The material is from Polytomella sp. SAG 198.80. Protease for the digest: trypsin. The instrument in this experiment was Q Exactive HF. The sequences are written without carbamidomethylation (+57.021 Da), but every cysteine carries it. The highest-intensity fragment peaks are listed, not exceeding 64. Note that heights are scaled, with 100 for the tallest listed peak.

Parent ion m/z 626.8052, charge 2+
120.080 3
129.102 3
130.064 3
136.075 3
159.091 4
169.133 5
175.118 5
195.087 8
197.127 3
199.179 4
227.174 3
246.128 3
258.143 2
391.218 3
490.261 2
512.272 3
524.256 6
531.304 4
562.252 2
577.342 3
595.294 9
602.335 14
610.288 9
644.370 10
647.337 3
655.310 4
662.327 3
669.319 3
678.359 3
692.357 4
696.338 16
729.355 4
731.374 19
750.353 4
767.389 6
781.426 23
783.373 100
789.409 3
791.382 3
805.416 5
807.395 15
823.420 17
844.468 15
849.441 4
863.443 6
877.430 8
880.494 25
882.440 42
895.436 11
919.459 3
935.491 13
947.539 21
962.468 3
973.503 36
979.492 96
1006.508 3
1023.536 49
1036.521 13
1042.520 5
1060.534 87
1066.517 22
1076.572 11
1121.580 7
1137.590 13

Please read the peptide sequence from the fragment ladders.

The precursor at m/z 626.8052, charge 2+, has a neutral mass of 1251.596 Da.

y series, read from the C-terminus, starting from water plus a proton (19.018):
y1 175.118: +156.100 = R
y3 524.256: +349.138 = tentatively W + Y, order unknown
y4 595.294: +71.038 = A
y5 696.338: +101.044 = T
y6 783.373: +87.035 = S
y7 882.440: +99.067 = V
y8 979.492: +97.052 = P
y9 1066.517: +87.025 = S
Spacing between the final y ion and MH+: 186.09 = W

Together the steps give WSPVSTA[gap 349.138]R, with each open stretch written as its mass.

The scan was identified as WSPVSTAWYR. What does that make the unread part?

The gap of 349.138 is WY, calculated 349.143.
Whole peptide: calculated 1251.604 Da, measured 1251.596.

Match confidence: 0.99
Identified fragments: {"y1": 175.118, "y3": 524.256, "y4": 595.294, "y5": 696.338, "y6": 783.373, "y7": 882.440, "y8": 979.492, "y9": 1066.517, "b7": 729.355, "y8-NH3": 962.468, "imm. Y": 136.075, "imm. W": 159.091}